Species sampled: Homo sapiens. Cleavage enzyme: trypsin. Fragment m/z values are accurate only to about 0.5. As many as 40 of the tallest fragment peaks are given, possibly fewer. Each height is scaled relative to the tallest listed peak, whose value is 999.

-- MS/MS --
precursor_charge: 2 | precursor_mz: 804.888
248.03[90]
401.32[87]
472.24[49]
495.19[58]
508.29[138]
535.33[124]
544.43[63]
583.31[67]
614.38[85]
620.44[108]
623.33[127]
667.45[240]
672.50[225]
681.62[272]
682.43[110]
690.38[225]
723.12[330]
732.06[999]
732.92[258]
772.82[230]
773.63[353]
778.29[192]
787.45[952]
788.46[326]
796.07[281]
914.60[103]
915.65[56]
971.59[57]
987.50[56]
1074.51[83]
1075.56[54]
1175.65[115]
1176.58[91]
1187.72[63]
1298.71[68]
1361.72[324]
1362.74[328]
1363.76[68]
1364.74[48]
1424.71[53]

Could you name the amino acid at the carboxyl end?
Residue: glutamine (Q).

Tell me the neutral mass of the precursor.
1607.761 Da, calculated as (m/z − 1.00728) × 2.

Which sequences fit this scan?
KGHVLSYEGGM(+15.99)SVTQ
Reliability: high
Other contenders: none close

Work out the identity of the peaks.
* 248.03 = y2
* 535.33 = b5
* 620.44 = y6-H2O
* 681.62 = b13²⁺
* 723.12 = b14-H2O²⁺
* 732.06 = b14²⁺ or y14-H2O²⁺
* 796.07 = parent-H2O²⁺
* 914.60 = b8
* 915.65 = b8 iso1
* 971.59 = b9
* 987.50 = y9
* 1074.51 = y10
* 1075.56 = y10 iso1
* 1175.65 = b11
* 1176.58 = b11 iso1
* 1187.72 = y11
* 1361.72 = b13
* 1362.74 = b13 iso1